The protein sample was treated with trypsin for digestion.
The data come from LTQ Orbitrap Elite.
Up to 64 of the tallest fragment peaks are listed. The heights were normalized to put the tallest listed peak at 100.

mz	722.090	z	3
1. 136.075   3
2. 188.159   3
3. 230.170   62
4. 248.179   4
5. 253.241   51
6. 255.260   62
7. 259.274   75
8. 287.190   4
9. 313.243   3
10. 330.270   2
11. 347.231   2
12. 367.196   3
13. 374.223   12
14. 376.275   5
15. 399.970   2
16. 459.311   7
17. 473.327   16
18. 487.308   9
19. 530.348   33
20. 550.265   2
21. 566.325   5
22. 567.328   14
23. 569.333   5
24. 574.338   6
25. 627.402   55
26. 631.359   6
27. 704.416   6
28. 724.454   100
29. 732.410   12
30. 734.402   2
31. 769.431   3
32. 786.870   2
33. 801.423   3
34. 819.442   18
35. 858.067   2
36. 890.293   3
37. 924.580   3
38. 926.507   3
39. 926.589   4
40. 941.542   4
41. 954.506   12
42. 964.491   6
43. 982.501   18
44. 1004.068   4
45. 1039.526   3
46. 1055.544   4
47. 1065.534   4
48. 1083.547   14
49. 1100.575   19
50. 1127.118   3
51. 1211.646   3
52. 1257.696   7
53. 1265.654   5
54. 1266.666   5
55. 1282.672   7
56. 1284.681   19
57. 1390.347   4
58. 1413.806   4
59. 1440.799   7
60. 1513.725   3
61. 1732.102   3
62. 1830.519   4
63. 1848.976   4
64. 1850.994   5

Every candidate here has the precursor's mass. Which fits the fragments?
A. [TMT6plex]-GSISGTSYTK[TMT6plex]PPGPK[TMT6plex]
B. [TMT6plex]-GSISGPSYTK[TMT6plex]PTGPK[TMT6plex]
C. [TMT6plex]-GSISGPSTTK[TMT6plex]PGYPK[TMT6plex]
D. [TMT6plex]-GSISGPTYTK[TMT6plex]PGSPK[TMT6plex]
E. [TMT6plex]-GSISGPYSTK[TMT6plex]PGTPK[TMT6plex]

Candidate A.

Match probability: 0.99
Matched peaks: 376.275 is y(1), 473.327 is y(2), 530.348 is y(3), 627.402 is y(4), 724.454 is y(5), 287.190 is b(1), 374.223 is b(2), 487.308 is b(3), 574.338 is b(4), 631.359 is b(5), 732.410 is b(6), 819.442 is b(7), 982.501 is b(8), 1083.547 is b(9), 1440.799 is b(10), 769.431 is b(11)++, 801.423 is b(7)-H2O, 964.491 is b(8)-H2O, 1065.534 is b(9)-H2O, 459.311 is a(3), 704.416 is a(6), 954.506 is a(8), 136.075 is immonium Y, 230.170 is cleaved tag